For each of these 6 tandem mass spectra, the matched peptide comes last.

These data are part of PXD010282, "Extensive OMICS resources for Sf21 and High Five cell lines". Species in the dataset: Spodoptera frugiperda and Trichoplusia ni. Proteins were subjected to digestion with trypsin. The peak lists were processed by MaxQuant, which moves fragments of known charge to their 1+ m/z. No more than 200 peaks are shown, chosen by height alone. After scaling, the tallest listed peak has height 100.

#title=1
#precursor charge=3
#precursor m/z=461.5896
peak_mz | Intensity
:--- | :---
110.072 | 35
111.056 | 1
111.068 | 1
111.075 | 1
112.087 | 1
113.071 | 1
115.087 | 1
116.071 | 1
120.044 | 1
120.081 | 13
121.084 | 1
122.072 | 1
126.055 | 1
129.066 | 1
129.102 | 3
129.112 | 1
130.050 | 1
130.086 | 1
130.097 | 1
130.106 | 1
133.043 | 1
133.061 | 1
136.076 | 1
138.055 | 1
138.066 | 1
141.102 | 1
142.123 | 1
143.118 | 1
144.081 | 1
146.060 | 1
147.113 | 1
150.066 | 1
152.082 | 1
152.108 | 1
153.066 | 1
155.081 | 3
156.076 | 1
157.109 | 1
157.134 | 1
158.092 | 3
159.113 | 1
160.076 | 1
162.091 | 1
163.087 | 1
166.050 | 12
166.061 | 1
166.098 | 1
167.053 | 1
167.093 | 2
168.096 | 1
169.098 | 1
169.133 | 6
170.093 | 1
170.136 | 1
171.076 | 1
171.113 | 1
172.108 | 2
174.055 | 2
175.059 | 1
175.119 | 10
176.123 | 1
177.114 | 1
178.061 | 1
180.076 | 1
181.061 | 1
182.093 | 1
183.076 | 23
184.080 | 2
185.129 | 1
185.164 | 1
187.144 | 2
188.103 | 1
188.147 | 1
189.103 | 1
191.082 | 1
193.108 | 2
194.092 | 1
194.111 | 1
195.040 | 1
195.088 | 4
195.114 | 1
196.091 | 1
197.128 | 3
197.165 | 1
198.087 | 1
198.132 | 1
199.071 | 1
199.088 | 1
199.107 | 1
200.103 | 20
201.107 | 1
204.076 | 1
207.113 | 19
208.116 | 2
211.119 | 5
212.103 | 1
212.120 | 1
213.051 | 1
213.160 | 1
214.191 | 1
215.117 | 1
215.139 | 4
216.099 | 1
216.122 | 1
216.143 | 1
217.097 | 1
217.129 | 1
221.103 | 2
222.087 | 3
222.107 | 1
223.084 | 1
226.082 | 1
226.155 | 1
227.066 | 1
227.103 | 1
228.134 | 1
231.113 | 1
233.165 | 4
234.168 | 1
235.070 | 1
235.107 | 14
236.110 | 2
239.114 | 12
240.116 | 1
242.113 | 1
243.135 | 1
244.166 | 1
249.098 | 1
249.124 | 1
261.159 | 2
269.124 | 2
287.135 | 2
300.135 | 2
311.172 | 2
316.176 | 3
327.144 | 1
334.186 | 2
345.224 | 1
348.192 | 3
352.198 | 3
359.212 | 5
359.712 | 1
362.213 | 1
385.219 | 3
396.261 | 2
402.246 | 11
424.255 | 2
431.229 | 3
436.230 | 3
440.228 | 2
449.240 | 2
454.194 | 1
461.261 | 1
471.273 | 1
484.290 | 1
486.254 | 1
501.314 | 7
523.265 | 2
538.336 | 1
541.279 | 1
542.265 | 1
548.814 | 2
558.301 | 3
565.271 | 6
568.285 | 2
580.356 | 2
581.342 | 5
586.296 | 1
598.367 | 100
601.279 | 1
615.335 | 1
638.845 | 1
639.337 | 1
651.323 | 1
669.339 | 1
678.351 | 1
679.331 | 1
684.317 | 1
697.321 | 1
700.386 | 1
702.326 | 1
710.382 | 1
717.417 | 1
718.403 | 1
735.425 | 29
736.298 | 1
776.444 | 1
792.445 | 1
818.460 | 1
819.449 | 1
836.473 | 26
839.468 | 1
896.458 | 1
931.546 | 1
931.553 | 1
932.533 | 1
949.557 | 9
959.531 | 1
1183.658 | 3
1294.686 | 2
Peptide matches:
1) AQSFITHPVGGIR	confident, 99%
Theoretical neutral mass: 1381.7466 Da | Cleavages seen: 10 of 12 | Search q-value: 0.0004
Annotation: 598.37 (y6), 110.07 (immonium H), 735.43 (y7), 836.47 (y8), 183.08 (b2-NH3), 200.10 (b2), 207.11 (internal-SF-CO), 235.11 (internal-SF), 120.08 (immonium F), 239.11 (internal-TH), 402.25 (y4), 175.12 (y1), 949.56 (y9), 501.31 (y5), 169.13 (internal-PV-CO), 581.34 (y6-NH3), 211.12 (internal-TH-CO), 215.14 (internal-IT), 233.17 (internal-FI-CO), 197.13 (internal-PV), 1183.66 (y11), 352.20 (internal-ITH), 348.19 (internal-SFI), 158.09 (y1-NH3), 385.22 (y4-NH3), 208.12 (internal-SF-CO isotope), 334.19 (internal-HPV), 311.17 (internal-PVGG), 287.14 (b3), 172.11 (a2), 449.24 (internal-SFIT), 184.08 (b2-NH3 isotope), 424.26 (internal-PVGGI), 236.11 (internal-SF isotope), 1294.69 (y12-NH3), 221.10 (internal-TH-H2O), 269.12 (b3-H2O), 548.81 (y10++), 261.16 (internal-FI), 187.14 (internal-IT-CO), 201.11 (b2 isotope), 111.08 (immonium H isotope), 240.12 (internal-TH isotope), 718.40 (y7-NH3), 819.45 (y8-NH3), 121.08 (immonium F isotope), 198.09 (internal-QS-H2O), 112.09 (immonium R-NH3), 345.22 (y3), 228.13 (internal-GGI), 212.12 (internal-TH-CO isotope), 484.29 (y5-NH3), 216.10 (internal-QS), 176.12 (y1 isotope), 170.14 (internal-PV-CO isotope), 931.55 (y9-H2O), 234.17 (internal-FI-CO isotope), 818.46 (y8-H2O), 171.11 (internal-GI), 216.14 (internal-IT isotope), 217.10 (internal-SF-H2O), 222.11 (internal-TH-H2O isotope), 157.11 (y1-H2O), 129.11 (immonium R), 188.10 (internal-QS-CO), 143.12 (internal-GI-CO), 198.13 (internal-PV isotope), 182.09 (b2-H2O), 932.53 (y9-NH3), 188.15 (internal-IT-CO isotope)

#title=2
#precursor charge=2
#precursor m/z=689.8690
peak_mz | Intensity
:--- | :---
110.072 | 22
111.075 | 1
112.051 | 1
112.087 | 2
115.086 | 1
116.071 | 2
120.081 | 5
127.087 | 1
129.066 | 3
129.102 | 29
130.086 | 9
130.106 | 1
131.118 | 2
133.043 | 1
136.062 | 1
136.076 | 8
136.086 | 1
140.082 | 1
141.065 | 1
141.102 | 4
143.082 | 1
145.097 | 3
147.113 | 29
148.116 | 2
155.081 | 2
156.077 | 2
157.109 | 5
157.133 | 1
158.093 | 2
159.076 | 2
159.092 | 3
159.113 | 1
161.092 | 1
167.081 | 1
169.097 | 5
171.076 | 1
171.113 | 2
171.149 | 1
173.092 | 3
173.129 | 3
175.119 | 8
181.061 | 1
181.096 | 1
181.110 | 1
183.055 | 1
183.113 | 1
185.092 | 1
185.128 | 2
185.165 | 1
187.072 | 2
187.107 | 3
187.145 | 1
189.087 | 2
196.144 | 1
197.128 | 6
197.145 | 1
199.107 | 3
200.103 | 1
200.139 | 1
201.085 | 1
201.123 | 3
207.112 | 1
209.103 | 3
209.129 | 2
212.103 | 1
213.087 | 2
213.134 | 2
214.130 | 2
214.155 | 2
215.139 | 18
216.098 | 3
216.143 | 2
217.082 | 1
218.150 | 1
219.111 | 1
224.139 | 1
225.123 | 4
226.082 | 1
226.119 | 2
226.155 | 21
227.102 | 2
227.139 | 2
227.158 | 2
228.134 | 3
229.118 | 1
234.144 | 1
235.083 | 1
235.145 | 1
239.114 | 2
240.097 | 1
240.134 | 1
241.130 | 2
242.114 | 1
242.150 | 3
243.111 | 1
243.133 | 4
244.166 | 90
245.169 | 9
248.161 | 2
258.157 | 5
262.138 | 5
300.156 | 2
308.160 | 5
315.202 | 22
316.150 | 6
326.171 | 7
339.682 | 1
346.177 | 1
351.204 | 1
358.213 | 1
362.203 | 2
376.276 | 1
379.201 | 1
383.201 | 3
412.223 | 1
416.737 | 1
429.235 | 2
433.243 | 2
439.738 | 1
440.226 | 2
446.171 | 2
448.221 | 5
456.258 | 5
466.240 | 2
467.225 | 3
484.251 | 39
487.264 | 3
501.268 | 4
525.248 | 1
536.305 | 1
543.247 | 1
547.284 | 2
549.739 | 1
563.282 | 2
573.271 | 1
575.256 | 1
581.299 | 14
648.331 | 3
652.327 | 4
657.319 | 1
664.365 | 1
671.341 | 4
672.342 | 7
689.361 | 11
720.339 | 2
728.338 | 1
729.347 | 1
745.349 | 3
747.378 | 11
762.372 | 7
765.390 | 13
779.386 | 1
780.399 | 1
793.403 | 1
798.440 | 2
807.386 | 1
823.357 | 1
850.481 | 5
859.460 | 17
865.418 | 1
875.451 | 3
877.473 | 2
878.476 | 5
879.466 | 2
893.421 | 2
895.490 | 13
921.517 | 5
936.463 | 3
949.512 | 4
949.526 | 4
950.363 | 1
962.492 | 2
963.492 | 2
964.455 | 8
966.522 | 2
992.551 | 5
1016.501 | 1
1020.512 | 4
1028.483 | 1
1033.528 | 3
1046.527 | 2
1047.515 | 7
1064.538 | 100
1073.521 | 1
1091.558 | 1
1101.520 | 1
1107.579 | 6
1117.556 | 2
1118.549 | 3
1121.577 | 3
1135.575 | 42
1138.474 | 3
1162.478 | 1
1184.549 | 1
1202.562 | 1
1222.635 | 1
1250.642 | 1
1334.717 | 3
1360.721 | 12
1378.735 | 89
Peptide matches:
1) RTPEPPSIADAPK	confident, 99%
Theoretical neutral mass: 1377.7252 Da | Cleavages seen: 11 of 12 | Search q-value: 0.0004
Annotation: 1064.54 (b10), 244.17 (y2), 1378.74 (precursor), 1135.58 (b11), 484.25 (b4), 147.11 (y1), 129.10 (y1-H2O), 315.20 (y3), 226.16 (y2-H2O), 895.49 (y9), 765.39 (b7), 747.38 (b7-H2O), 245.17 (y2 isotope), 130.09 (y1-NH3), 1047.52 (b10-NH3), 1107.58 (a11), 878.48 (b8), 258.16 (b2), 169.10 (internal-AP), 921.52 (a9), 456.26 (a4), 850.48 (a8), 949.51 (b9), 501.27 (y5), 141.10 (internal-AP-CO), 1121.58 (y11), 467.23 (b4-NH3), 1118.55 (b11-NH3), 201.12 (internal-SI), 173.13 (internal-SI-CO), 383.20 (b7++), 199.11 (internal-TP), 1046.53 (b10-H2O), 227.14 (y2-NH3), 112.09 (immonium R-NH3), 171.11 (internal-TP-CO), 300.16 (internal-IAD), 227.16 (y2-H2O isotope), 227.10 (internal-PE), 466.24 (b4-H2O), 877.47 (y9-H2O), 241.13 (b2-NH3), 187.07 (internal-AD), 148.12 (y1 isotope), 159.08 (internal-AD-CO), 1117.56 (b11-H2O), 185.13 (internal-IA), 798.44 (y8), 439.74 (b8++), 167.08 (internal-PS-H2O), 339.68 (b6++), 185.09 (internal-PS), 130.11 (y1-H2O isotope), 183.11 (internal-SI-H2O), 157.13 (internal-IA-CO), 412.22 (y4-H2O), 181.10 (internal-TP-H2O), 1222.64 (y12)

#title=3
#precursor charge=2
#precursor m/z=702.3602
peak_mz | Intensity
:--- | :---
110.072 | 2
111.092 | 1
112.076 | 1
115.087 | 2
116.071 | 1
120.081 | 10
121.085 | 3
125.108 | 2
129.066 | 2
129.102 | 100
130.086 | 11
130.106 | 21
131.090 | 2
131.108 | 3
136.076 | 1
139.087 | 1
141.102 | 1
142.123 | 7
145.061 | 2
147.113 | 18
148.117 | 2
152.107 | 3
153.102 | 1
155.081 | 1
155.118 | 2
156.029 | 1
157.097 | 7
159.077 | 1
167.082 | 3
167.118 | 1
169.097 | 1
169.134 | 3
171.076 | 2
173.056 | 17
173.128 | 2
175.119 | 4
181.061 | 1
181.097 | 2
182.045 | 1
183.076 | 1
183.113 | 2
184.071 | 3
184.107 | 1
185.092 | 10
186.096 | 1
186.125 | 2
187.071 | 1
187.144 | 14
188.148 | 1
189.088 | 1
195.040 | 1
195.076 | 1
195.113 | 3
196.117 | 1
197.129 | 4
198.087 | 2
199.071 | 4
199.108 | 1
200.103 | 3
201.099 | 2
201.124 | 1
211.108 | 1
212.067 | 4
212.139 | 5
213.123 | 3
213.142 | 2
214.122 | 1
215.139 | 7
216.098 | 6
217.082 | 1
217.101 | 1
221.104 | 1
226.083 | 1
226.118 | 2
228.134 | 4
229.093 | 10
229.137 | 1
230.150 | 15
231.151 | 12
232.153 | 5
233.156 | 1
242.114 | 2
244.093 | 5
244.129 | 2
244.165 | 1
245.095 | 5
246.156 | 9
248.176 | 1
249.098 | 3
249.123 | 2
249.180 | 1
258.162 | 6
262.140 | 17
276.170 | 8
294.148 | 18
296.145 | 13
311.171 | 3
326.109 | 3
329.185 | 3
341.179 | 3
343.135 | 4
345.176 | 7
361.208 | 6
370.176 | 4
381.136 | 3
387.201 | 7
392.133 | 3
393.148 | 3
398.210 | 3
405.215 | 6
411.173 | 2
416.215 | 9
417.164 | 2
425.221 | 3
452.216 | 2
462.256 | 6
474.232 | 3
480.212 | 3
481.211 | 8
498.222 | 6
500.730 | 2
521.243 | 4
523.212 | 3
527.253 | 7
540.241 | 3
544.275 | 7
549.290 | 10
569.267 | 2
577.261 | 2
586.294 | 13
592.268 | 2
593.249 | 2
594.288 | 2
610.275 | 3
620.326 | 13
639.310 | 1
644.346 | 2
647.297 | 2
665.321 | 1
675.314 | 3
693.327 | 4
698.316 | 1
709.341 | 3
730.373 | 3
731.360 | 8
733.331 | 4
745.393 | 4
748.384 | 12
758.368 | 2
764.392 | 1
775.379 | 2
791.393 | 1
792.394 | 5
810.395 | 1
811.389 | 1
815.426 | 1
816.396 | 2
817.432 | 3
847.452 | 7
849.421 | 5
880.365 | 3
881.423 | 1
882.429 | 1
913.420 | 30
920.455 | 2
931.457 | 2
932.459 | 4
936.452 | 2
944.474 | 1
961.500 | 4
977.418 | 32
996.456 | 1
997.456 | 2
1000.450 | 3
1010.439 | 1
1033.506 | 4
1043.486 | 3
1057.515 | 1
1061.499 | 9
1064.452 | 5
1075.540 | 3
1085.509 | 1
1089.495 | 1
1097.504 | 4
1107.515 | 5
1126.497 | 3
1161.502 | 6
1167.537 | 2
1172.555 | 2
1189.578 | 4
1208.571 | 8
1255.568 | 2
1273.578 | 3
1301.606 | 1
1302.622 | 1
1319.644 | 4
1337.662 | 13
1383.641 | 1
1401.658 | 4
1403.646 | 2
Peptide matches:
1) LTNNNVQASTVDK	confident, 99%
Theoretical neutral mass: 1402.7052 Da | Cleavages seen: 11 of 12 | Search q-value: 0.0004
Annotation: 129.10 (y1-H2O), 130.11 (y1-H2O isotope), 147.11 (y1), 262.14 (y2), 187.14 (a2), 620.33 (y6), 586.29 (y11-H2O++), 748.38 (y7), 130.09 (y1-NH3), 549.29 (y5), 731.36 (y7-NH3), 215.14 (b2), 847.45 (y8), 361.21 (y3), 462.26 (y4), 961.50 (y9), 1189.58 (y11), 197.13 (b2-H2O), 343.14 (internal-NNN), 1075.54 (y10), 540.24 (b5-NH3), 329.19 (b3), 311.17 (b3-H2O), 730.37 (y7-H2O), 131.11 (y1-H2O 2nd isotope), 148.12 (y1 isotope), 1172.56 (y11-NH3), 244.13 (y2-H2O), 131.09 (y1-NH3 isotope), 639.31 (b6-NH3), 944.47 (y9-NH3), 188.15 (a2 isotope)

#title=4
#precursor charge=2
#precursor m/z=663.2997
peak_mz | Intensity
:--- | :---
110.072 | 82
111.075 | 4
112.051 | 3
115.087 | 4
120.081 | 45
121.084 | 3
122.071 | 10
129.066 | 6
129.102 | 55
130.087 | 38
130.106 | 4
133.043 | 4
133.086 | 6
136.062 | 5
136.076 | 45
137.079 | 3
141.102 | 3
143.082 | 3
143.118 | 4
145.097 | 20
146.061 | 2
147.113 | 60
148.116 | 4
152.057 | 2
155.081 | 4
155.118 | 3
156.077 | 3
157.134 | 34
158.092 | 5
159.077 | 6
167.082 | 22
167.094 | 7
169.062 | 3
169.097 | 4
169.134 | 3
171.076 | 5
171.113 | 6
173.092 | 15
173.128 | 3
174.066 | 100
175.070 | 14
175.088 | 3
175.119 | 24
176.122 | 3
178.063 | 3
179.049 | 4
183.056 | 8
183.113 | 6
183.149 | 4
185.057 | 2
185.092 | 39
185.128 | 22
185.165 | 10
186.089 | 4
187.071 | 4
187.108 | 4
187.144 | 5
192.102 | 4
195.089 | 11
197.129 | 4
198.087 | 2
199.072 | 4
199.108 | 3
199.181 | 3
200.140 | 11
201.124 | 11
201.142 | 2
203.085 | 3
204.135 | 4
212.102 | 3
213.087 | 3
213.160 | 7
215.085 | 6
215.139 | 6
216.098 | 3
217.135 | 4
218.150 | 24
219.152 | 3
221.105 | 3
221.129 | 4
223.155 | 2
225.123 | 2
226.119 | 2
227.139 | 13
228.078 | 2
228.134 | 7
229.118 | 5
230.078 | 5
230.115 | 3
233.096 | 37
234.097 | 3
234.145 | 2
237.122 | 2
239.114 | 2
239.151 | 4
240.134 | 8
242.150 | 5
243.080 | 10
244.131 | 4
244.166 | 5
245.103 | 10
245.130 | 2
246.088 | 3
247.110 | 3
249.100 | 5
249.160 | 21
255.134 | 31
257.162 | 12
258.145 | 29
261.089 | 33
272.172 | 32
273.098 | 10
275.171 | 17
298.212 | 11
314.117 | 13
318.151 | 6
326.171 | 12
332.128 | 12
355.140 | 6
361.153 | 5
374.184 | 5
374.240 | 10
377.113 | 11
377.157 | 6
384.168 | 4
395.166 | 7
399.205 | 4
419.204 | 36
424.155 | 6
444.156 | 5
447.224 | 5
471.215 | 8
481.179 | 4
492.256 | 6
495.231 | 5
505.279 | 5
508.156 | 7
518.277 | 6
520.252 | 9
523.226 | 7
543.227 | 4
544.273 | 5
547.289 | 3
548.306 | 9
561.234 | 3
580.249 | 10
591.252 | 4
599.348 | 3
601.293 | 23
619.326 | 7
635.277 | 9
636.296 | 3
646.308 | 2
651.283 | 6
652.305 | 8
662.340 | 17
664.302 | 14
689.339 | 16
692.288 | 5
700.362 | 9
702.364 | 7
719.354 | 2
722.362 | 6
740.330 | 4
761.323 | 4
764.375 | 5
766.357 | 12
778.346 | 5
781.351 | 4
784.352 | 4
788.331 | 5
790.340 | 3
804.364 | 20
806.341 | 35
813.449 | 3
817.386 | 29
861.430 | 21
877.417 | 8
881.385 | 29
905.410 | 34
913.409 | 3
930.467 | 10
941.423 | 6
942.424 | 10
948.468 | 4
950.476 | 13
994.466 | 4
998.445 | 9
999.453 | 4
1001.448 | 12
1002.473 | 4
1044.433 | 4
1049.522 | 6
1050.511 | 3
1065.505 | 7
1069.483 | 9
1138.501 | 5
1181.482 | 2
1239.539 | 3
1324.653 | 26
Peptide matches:
1) EMAIDM(ox)NMVQK	confident, 99%
Theoretical neutral mass: 1324.5825 Da | Cleavages seen: 9 of 10 | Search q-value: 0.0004
Annotation: 147.11 (y1), 129.10 (y1-H2O), 130.09 (y1-NH3), 233.10 (a2), 261.09 (b2), 881.39 (y7), 817.39 (y7-CH4SO), 258.15 (y2-NH3), 275.17 (y2), 314.12 (b3-H2O), 257.16 (y2-H2O), 332.13 (b3), 766.36 (y6), 374.24 (y3), 243.08 (b2-H2O), 930.47 (y8-CH4SO), 1065.51 (y9), 702.36 (y6-CH4SO), 619.33 (y5), 505.28 (y4), 994.47 (y8), 130.11 (y1-H2O isotope), 148.12 (y1 isotope), 234.10 (a2 isotope)

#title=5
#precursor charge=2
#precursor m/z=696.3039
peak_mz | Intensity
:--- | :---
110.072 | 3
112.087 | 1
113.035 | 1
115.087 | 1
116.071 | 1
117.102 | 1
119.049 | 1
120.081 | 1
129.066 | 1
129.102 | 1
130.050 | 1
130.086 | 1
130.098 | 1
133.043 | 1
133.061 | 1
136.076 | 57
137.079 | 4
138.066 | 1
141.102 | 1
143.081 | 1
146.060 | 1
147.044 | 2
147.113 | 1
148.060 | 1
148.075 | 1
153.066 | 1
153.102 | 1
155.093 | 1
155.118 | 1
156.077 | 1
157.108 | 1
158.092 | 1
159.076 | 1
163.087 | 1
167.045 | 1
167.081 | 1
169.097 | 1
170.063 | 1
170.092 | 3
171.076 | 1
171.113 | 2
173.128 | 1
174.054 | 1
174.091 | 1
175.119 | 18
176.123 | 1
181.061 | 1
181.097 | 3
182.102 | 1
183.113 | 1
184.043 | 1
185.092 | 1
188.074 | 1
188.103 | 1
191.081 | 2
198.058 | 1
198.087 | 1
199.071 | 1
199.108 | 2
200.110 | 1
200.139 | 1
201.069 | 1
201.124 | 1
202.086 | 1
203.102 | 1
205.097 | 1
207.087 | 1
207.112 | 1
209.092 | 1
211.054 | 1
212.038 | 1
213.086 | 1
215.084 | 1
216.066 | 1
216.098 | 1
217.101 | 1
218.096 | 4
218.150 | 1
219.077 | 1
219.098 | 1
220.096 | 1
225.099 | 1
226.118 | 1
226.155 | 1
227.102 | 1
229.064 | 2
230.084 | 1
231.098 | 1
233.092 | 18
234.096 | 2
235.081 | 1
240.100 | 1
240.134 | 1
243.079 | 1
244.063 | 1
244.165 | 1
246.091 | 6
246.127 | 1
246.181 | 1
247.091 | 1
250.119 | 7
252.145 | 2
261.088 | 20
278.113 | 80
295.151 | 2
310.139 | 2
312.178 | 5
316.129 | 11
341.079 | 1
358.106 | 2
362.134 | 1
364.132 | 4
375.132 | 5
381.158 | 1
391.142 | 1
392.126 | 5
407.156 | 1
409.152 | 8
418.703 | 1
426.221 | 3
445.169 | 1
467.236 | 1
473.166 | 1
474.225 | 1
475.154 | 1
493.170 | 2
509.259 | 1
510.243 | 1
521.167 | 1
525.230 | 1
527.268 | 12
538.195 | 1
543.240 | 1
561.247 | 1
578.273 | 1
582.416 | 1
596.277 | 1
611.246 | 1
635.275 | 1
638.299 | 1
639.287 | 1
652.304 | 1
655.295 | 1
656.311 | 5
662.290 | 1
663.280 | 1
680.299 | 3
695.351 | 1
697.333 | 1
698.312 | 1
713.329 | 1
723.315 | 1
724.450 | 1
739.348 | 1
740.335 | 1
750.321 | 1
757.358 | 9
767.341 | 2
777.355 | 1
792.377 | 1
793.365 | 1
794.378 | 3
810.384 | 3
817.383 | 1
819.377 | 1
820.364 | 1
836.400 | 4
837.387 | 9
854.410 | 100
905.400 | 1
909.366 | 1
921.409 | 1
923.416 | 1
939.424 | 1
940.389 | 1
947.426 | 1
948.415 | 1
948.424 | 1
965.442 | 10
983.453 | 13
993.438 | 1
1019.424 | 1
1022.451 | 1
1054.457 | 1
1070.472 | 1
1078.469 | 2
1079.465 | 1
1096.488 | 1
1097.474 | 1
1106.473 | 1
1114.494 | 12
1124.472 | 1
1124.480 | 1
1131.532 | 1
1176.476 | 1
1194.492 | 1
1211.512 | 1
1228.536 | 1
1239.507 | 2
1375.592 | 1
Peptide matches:
1) YNMEPTETNHR	confident, 99%
Theoretical neutral mass: 1390.5936 Da | Cleavages seen: 10 of 10 | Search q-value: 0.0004
Annotation: 854.41 (y7), 278.11 (b2), 136.08 (immonium Y), 261.09 (b2-NH3), 175.12 (y1), 983.45 (y8), 1114.49 (y9), 527.27 (y4), 965.44 (y8-H2O), 757.36 (y6), 837.39 (y7-NH3), 409.15 (b3), 250.12 (a2), 246.09 (internal-NM), 656.31 (y5), 392.13 (b3-NH3), 312.18 (y2), 375.13 (internal-NME), 137.08 (immonium Y isotope), 218.10 (internal-NM-CO), 836.40 (y7-H2O), 426.22 (y3), 110.07 (immonium H), 680.30 (internal-PTETNH), 181.10 (internal-PT-H2O), 171.11 (internal-PT-CO), 199.11 (internal-PT), 295.15 (y2-NH3), 1228.54 (y10), 418.70 (y7-H2O++), 739.35 (y6-H2O), 158.09 (y1-NH3), 638.30 (y5-H2O), 391.14 (b3-H2O), 1097.47 (y9-NH3), 521.17 (b4-NH3), 510.24 (y4-NH3), 381.16 (a3), 538.20 (b4), 176.12 (y1 isotope), 740.34 (y6-NH3), 639.29 (y5-NH3), 543.24 (internal-PTETN), 1211.51 (y10-NH3), 231.10 (internal-TE), 216.10 (internal-TN), 112.09 (immonium R-NH3), 213.09 (internal-TE-H2O), 209.09 (internal-EP-H2O), 1096.49 (y9-H2O), 509.26 (y4-H2O), 157.11 (y1-H2O), 198.09 (internal-TN-H2O), 227.10 (internal-EP), 219.10 (internal-NM-CO isotope), 182.10 (internal-PT-H2O isotope), 203.10 (internal-TE-CO), 200.11 (internal-PT isotope), 188.10 (internal-TN-CO), 217.10 (internal-TN isotope)

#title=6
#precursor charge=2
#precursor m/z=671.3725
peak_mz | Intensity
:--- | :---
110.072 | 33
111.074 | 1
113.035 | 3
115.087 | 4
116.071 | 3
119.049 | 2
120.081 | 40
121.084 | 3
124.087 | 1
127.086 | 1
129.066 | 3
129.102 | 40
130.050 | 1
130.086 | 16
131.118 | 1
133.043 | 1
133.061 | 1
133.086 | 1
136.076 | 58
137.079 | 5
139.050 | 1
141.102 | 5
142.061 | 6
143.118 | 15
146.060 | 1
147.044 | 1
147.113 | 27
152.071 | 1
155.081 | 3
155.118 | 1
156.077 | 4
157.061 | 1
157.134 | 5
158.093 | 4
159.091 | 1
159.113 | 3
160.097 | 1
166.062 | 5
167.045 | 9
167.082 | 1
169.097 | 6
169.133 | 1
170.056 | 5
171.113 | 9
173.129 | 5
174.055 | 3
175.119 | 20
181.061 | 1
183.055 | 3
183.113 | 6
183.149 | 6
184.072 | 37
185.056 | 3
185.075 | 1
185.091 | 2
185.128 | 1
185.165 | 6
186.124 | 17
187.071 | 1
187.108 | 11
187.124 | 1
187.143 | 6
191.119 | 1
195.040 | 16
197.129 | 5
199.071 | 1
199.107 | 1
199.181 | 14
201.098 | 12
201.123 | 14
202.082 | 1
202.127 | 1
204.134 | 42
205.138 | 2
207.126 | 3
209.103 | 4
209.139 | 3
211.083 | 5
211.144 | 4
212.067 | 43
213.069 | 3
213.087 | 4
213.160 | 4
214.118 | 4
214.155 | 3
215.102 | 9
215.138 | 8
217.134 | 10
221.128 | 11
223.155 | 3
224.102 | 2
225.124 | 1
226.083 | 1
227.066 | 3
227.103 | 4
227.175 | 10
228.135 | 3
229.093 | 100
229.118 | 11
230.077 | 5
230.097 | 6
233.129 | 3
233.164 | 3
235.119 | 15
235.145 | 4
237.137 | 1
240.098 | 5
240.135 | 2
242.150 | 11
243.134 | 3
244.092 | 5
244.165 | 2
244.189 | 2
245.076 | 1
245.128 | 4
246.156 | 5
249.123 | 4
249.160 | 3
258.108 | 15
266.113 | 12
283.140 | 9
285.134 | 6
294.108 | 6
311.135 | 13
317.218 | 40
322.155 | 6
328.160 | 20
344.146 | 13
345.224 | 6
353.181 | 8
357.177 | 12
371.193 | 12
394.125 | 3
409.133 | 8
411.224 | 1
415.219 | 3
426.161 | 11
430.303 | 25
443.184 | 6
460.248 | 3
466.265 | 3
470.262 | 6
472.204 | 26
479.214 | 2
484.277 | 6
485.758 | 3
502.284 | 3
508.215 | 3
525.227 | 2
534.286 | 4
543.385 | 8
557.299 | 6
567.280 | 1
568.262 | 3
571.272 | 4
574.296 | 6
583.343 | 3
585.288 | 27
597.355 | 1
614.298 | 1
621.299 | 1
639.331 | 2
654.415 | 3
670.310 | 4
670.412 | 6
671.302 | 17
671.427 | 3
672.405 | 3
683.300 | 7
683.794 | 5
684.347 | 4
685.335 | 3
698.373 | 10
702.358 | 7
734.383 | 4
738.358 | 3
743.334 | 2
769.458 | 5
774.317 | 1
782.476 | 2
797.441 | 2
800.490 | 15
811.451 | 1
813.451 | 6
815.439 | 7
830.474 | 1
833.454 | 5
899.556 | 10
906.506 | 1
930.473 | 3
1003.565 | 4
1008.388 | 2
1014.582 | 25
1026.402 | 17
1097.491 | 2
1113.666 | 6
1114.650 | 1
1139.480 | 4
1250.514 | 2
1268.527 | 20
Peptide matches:
1) NNVDVEQIILGK	confident, 99%
Theoretical neutral mass: 1340.7300 Da | Cleavages seen: 9 of 11 | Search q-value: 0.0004
Annotation: 229.09 (b2), 212.07 (b2-NH3), 204.13 (y2), 129.10 (y1-H2O), 317.22 (y3), 147.11 (y1), 472.20 (internal-DVEQ), 430.30 (y4), 1014.58 (y9), 328.16 (b3), 186.12 (y2-H2O), 130.09 (y1-NH3), 800.49 (y7), 311.14 (b3-NH3), 344.15 (internal-DVE), 357.18 (internal-VEQ), 201.10 (a2), 371.19 (internal-EQI), 426.16 (b4-NH3), 187.11 (y2-NH3), 899.56 (y8), 543.39 (y5), 353.18 (internal-EQI-H2O), 230.10 (b2 isotope), 484.28 (internal-EQII), 443.18 (b4), 470.26 (internal-VEQI), 211.08 (b2-H2O), 213.07 (b2-NH3 isotope), 654.42 (y6-NH3), 205.14 (y2 isotope), 782.48 (y7-H2O), 525.23 (b5-NH3)